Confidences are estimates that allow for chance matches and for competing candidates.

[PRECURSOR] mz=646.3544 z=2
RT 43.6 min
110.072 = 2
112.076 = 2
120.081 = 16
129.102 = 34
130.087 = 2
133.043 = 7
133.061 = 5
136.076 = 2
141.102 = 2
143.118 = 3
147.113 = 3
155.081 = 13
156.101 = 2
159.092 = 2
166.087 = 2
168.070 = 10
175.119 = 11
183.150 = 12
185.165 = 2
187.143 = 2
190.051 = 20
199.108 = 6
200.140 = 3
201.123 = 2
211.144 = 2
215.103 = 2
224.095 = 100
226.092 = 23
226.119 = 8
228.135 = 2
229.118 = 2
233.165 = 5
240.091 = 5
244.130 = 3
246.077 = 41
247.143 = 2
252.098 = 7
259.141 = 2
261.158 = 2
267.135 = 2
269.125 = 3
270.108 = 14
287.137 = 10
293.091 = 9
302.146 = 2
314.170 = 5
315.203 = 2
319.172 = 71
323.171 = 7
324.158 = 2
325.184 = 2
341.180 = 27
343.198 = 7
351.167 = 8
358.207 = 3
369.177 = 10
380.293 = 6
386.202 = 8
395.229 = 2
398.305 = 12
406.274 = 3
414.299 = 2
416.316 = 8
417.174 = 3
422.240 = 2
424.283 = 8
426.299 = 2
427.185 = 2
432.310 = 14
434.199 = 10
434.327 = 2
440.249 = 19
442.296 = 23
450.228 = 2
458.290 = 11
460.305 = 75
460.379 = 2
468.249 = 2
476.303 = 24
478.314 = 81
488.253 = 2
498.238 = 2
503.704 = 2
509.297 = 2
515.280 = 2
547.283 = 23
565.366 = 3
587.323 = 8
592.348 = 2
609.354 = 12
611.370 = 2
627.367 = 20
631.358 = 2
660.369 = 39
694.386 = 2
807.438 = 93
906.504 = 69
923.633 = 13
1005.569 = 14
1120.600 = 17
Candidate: [Carbamyl]-KDVVFLIDGSR [0.90]
PTMs: carbamylation on the N-terminus
Molecular formula: C57H94N16O18
Mass error: +0.8 ppm
From protein: Collagen alpha-3(VI) chain (Col6a3, E9PWQ3)
Location: 1229-1239
Observed mass: 1290.694 Da
Order taken from the database: G9-S10
Peaks accounted for: y7 = 807.438, y3 = 319.172, y8 = 906.504, y6 = 660.369, y5 = 547.283, y10 = 1120.600, Imm-F = 120.081, y9 = 1005.569, b2-NH3 = 270.108, y1 = 175.119, b3-NH3 = 369.177, y4 = 434.199, b2 = 287.137, b3 = 386.202, DVV internal = 314.170, y4-NH3 = 417.174, a3 = 358.207, b2-H2O = 269.125, y3-NH3 = 302.146, a2 = 259.141, b4-NH3 = 468.249

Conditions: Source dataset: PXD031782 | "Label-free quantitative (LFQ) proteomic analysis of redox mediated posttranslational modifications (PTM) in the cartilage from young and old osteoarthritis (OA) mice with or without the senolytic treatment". This sample is of Mus musculus origin. Conditions of this sample: strain: C57BL/6; material: knee joint cartilage; health: osteoarthritis (anterior cruciate ligament transection). Enzyme used for proteolysis: trypsin. Acquisition instrument: Q Exactive HF.